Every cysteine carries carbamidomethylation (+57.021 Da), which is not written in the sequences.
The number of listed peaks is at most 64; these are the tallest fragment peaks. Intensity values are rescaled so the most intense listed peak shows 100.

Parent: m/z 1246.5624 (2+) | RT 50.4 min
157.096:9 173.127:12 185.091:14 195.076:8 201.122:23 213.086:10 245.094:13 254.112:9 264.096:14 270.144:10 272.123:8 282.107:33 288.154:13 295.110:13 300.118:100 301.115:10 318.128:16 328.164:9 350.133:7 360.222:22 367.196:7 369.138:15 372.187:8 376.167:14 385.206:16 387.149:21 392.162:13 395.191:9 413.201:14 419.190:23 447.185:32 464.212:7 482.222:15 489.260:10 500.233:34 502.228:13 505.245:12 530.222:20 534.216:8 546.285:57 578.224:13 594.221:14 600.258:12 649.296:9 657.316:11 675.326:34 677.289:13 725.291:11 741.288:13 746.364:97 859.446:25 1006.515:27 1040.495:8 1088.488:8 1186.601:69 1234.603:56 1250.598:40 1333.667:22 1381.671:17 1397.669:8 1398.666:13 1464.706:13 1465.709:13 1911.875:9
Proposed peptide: ETSLSPSDFM[Oxidation]FPMFIAEGENVK - 80%; ETSLSPSDFMFPM[Oxidation]FIAEGENVK - 10%
The peaks do not settle the modification site.
Taxon: Flavobacterium johnsoniae; Measured neutral mass: 2491.110 Da
Peak labels (best match): {"internal SP-CO": 157.096, "internal SL-CO": 173.127, "internal SP": 185.091, "internal SL": 201.122, "b2-H2O+": 213.086, "internal SPS-H2O": 254.112, "internal SLS-H2O": 270.144, "internal SPS": 272.123, "internal SLS": 288.154, "internal FM[Oxidation]": 295.110, "b3-H2O+": 300.118, "b3+": 318.128, "internal SDF": 350.133, "y3+": 360.222, "internal FPM": 376.167, "internal SLSP": 385.206, "internal SPSD": 387.149, "internal M[Oxidation]FP": 392.162, "b4-H2O+": 413.201, "internal PSDF": 447.185, "y4+": 489.260, "b5-H2O+": 500.233, "y5+": 546.285, "internal PSDFM[Oxidation]": 594.221, "y6-H2O+": 657.316, "y6+": 675.326, "internal PSDFM[Oxidation]F": 741.288, "y7+": 746.364, "y8+": 859.446, "y9+": 1006.515, "y11+": 1234.603, "y12+": 1381.671, "y13-CH4SO+": 1464.706, "y13-CH4SO+ iso1": 1465.709}

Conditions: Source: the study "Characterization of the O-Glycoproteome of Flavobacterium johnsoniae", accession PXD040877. organism=Flavobacterium johnsoniae UW101. Conditions of this sample: strain: UW101; material: soluble fraction; extract: SDS-PAGE gel bands, trypsin digest. Digestion enzyme: trypsin. For these measurements the instrument was Orbitrap Fusion Lumos.